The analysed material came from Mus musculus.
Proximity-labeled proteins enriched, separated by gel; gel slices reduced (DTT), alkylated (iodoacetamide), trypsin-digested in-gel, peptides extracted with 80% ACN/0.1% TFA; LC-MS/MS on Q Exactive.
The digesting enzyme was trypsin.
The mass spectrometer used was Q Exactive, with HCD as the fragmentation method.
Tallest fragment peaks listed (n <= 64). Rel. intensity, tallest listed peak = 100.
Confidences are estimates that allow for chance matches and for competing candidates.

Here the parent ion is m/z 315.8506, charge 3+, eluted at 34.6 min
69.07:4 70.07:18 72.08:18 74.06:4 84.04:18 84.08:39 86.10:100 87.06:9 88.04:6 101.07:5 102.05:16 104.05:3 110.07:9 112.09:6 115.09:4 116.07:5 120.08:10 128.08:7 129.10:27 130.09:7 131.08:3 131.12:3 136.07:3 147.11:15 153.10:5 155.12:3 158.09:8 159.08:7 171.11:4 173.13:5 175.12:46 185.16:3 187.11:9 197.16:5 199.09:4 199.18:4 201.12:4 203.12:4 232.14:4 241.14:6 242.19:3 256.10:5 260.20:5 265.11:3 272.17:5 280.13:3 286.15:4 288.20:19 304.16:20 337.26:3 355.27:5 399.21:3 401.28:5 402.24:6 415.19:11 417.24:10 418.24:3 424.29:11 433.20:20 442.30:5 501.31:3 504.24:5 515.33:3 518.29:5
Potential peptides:
  KLLSAEER	0.99
Modified residues: none; Elemental formula: C40H72N12O14; Theoretical neutral mass: 944.5291 Da; Share of listed intensity explained: 51%; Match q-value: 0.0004; Neutral mass: 944.530 Da
Fragment ions:
- 175.12: y1+
- 304.16: y2+
- 433.20: y3+
- 504.24: y4+
- 242.19: b2+
- 355.27: b3+
- 442.30: b4+
- 158.09: y1-NH3+
- 286.15: y2-H2O+
- 415.19: y3-H2O+
- 337.26: b3-H2O+
- 424.29: b4-H2O+
- 84.04: imm. E-H2O
- 84.08: imm. K-NH3
- 86.10: imm. L/I
- 102.05: imm. E
- 112.09: imm. R-NH3